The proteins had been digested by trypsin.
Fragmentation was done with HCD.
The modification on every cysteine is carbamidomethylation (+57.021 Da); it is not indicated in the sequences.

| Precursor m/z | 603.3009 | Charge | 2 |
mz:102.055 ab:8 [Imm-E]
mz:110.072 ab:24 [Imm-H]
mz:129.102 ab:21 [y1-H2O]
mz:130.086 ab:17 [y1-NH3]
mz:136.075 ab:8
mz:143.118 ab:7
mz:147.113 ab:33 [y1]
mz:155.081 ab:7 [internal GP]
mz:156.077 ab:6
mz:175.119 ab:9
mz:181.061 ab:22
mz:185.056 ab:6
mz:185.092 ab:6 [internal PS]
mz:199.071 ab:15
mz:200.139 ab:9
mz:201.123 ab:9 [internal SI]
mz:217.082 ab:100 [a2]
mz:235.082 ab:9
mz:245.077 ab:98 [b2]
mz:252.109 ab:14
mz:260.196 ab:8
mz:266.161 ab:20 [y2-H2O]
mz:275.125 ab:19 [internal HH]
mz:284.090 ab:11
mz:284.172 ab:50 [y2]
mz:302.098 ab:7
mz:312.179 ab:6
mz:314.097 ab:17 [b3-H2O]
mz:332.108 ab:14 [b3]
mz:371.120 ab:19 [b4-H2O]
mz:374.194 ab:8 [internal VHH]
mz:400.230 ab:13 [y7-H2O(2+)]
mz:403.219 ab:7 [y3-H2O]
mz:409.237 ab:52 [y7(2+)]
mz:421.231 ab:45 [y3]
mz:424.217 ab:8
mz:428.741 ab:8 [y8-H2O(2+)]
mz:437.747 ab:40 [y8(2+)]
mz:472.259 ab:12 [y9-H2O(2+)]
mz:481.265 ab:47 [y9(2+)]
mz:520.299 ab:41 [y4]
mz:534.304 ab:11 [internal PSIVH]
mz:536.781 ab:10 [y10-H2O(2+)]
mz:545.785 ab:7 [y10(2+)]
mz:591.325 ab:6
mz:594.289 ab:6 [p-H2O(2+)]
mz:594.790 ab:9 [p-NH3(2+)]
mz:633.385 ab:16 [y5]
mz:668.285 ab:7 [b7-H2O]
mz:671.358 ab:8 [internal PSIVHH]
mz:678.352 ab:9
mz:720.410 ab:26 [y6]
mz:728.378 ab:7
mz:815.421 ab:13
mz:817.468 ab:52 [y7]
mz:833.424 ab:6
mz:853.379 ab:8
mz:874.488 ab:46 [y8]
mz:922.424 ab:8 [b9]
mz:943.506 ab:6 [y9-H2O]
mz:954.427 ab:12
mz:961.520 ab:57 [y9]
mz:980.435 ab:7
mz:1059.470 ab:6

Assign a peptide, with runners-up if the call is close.
* DESGPSIVHHK (prob. 0.99)

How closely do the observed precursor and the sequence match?
Theoretical m/z = 603.2991, thus error = +3.0 ppm.

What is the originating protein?
Actin (ACT1, P14235, Candida albicans), residues 364 to 374 (other genes whose proteins hold it: 1).